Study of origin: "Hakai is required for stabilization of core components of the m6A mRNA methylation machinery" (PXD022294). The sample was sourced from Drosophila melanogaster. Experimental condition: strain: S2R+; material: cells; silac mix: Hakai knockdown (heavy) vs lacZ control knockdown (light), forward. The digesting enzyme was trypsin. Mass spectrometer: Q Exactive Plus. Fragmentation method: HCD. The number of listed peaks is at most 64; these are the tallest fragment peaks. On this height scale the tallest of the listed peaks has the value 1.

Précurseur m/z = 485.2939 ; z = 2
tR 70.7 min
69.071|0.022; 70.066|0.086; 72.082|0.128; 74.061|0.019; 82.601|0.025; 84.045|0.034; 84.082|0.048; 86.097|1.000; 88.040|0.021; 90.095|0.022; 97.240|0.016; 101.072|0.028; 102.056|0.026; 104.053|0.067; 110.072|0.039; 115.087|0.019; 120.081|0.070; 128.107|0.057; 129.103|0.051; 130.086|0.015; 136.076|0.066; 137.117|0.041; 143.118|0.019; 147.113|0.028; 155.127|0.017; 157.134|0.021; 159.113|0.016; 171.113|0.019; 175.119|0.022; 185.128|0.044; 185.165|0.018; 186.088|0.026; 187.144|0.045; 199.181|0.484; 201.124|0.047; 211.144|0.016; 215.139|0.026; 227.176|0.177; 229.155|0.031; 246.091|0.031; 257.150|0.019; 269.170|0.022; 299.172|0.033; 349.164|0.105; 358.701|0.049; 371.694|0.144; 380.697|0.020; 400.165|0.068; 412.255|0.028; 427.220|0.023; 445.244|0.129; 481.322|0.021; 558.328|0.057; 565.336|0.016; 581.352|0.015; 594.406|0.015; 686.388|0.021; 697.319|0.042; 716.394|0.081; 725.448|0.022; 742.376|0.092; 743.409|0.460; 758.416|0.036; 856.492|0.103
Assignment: ILGQIPYR(+10.01) (confidence 0.99)
PTMs: a heavy SILAC label on R8 | Formula: C39[13C]6H74N8[15N]4O11 | Intensity explained: 61% | Bond coverage: 6 of 7 | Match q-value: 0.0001 | Measured neutral mass: 968.573 Da
Labelled peaks: y1 (185.128); y3 (445.244); y4 (558.328); y5 (686.388); y6 (743.409); y7 (856.492); b2 (227.176); b4 (412.255); a2 (199.181); int(LG-CO) (143.118); int(LG) (171.113); int(GQ) (186.088); int(IP) (211.144); int(LGQ) (299.172); imm. P (70.066); imm. Q-NH3 (84.045); imm. L/I (86.097); imm. Q (101.072); imm. Y (136.076)